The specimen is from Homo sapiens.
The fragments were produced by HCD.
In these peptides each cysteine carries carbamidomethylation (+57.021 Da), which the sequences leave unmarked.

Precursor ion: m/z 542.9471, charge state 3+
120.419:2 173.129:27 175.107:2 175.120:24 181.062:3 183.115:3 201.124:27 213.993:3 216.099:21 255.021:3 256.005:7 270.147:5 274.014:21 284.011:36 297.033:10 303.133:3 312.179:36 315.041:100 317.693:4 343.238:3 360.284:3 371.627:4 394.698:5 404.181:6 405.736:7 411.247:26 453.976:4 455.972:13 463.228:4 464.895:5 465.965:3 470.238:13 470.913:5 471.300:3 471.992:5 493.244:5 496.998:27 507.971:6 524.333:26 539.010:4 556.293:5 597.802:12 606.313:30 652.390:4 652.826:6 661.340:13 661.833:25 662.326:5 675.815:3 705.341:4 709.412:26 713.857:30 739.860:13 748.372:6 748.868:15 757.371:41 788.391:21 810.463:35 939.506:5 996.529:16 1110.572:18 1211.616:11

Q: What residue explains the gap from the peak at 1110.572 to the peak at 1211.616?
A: The two peaks differ by 101.044; this matches threonine (T), residue mass 101.048.

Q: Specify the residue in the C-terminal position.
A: It is arginine (R).

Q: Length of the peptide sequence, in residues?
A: It has 15 residues.

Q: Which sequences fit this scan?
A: ISSQTNGETGQLVHR - 99%

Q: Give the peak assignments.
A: 175.120 y1 | 312.179 y2 | 411.247 y3 | 524.333 y4 | 652.390 y5 | 709.412 y6 | 810.463 y7 | 405.736 y7(2+) | 939.506 y8 | 996.529 y9 | 1110.572 y10 | 1211.616 y11 | 606.313 y11(2+) | 713.857 y13(2+) | 757.371 y14(2+) | 201.124 b2 | 597.802 y11-NH3(2+) | 661.340 y12-H2O(2+) | 661.833 y12-NH3(2+) | 705.341 y13-NH3(2+) | 748.372 y14-H2O(2+) | 748.868 y14-NH3(2+) | 183.115 b2-H2O | 270.147 b3-H2O | 173.129 a2 | 216.099 int(SQ) | 303.133 int(SSQ) | 404.181 int(SSQT)